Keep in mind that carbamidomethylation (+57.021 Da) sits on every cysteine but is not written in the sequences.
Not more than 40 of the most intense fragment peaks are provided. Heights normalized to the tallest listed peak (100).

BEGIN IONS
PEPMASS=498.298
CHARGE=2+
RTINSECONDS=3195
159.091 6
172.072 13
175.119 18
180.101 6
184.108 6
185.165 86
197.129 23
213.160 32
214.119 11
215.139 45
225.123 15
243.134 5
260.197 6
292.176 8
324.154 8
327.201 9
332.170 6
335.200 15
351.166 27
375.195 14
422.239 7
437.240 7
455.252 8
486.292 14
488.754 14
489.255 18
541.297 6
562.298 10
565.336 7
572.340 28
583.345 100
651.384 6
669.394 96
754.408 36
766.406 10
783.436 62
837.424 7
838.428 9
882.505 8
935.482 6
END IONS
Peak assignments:
| m/z | ion |
|---|---|
| 572.340 | y5 |
| 669.394 | y6 |
| 335.200 | y6++ |
| 783.436 | y7 |
| 882.505 | y8 |
| 213.160 | b2 |
| 327.201 | b3 |
| 651.384 | y6-H2O |
| 766.406 | y7-NH3 |
| 185.165 | a2 |
| 197.129 | int LT-H2O |
| 214.119 | int VN |
| 215.139 | int LT |
| 422.239 | int PPNL |
Shortlist:
* IVNPPNLTK, probability 99%
Modifications: none
Chemical formula: C45H78N12O13
Cleavages seen: 4 of 8
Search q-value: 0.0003
Source protein: Uncharacterized protein aq_1525 (aq_1525, O67485)
Precursor neutral mass: 994.581 Da
Order not shown by the fragments: P5-K9

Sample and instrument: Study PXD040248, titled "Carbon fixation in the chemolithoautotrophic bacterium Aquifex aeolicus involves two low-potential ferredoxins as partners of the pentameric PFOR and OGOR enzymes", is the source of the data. The biological material was derived from Aquifex aeolicus. Protease: trypsin. For these measurements the instrument was Q Exactive and fragmentation was done by HCD.